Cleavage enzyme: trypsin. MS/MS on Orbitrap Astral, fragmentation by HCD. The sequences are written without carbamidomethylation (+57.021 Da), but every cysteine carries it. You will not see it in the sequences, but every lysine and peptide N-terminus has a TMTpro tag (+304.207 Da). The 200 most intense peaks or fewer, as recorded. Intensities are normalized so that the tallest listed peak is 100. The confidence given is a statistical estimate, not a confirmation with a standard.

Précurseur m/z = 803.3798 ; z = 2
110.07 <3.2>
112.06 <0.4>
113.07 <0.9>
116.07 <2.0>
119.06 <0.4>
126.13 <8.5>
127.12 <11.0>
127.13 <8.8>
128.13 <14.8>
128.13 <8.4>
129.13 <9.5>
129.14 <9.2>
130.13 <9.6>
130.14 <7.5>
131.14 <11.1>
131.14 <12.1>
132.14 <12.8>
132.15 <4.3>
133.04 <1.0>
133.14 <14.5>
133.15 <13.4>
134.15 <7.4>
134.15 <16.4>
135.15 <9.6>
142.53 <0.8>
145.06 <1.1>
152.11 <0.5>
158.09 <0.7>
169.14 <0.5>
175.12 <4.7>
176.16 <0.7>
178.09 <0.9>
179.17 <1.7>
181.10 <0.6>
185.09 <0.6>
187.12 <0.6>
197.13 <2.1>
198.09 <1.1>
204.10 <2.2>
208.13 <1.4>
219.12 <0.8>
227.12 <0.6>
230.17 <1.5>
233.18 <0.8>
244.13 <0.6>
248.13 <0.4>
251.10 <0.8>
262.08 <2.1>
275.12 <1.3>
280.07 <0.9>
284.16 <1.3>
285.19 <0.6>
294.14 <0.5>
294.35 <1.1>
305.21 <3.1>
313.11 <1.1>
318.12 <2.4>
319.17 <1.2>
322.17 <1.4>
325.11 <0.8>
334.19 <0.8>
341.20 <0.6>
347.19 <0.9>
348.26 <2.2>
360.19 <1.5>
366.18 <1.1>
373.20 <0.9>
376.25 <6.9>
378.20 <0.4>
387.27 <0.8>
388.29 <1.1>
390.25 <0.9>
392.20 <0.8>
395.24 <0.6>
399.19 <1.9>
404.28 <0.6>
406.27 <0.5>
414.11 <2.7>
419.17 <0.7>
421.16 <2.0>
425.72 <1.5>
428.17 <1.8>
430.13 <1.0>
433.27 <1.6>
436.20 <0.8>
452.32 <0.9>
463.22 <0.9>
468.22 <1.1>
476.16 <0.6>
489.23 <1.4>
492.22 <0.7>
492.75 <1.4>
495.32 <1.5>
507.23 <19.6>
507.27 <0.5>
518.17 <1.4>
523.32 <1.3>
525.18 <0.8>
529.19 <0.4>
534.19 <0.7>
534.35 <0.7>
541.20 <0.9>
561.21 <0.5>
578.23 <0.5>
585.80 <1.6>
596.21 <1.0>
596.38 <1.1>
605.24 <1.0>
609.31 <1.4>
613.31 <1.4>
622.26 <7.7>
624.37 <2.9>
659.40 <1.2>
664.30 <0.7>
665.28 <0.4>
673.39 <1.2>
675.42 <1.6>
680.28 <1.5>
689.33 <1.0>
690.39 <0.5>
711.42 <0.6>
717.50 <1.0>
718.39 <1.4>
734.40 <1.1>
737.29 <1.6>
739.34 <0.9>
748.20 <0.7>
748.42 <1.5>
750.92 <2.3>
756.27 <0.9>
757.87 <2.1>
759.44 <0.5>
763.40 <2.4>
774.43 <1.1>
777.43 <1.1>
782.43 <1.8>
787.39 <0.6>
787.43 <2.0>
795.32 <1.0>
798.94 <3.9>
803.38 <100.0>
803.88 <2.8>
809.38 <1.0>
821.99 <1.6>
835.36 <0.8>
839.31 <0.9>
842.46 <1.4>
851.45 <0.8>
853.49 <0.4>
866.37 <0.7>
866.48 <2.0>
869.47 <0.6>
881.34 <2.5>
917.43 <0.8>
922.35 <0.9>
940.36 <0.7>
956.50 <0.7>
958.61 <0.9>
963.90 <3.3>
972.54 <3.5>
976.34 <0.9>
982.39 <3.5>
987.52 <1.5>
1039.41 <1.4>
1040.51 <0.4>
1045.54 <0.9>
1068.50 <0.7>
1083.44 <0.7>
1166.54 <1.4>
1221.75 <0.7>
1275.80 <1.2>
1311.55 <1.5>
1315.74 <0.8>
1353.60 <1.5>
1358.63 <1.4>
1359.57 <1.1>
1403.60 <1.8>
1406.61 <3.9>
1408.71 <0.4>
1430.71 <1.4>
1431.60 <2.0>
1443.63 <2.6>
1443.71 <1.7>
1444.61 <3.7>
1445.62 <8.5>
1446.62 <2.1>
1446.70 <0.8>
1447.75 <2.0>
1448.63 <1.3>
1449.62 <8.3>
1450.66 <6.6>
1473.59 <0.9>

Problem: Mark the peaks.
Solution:
175.12: y1+ +R
436.20: y3+ +TC
507.23: y4+ +A
622.26: y5+ +D
737.29: y6+ +D
881.34: y8+ +GS
982.39: y9+ +T
1083.44: y10+ +T
376.25: b1+ +A
523.32: b2+ +F
624.37: b3+ +T
782.43: b5+ +TG
869.47: b6+ +S
158.09: y1-NH3+
318.12: y2-NH3+
419.17: y3-NH3+
489.23: y4-H2O+
605.24: y5-NH3+
851.45: b6-H2O+
348.26: a1+
495.32: a2+
596.38: a3+
803.38: precursor++
133.04: immonium C(cam)
305.21: cleaved tag
126.13: reporter ion
127.12: reporter ion
127.13: reporter ion
128.13: reporter ion
128.13: reporter ion
129.13: reporter ion
129.14: reporter ion
130.13: reporter ion
130.14: reporter ion
131.14: reporter ion
131.14: reporter ion
132.14: reporter ion
132.15: reporter ion
133.14: reporter ion
133.15: reporter ion
134.15: reporter ion
134.15: reporter ion
135.15: reporter ion
803.88: precursor++ M+1

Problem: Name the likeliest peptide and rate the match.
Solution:
1) AFTTGSDDATCR, very high, 99%

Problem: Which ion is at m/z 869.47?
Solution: You are looking at b6+ at m/z 869.47, which corresponds to the first 6 residues (AFTTGS), charge 1+.

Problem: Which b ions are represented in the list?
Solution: b1, b2, b3, b5 and b6.

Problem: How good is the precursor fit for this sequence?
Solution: Calculated m/z 803.3785 implies an error of +1.6 ppm.

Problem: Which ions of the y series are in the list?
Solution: y1, y3, y4, y5, y6, y8, y9 and y10.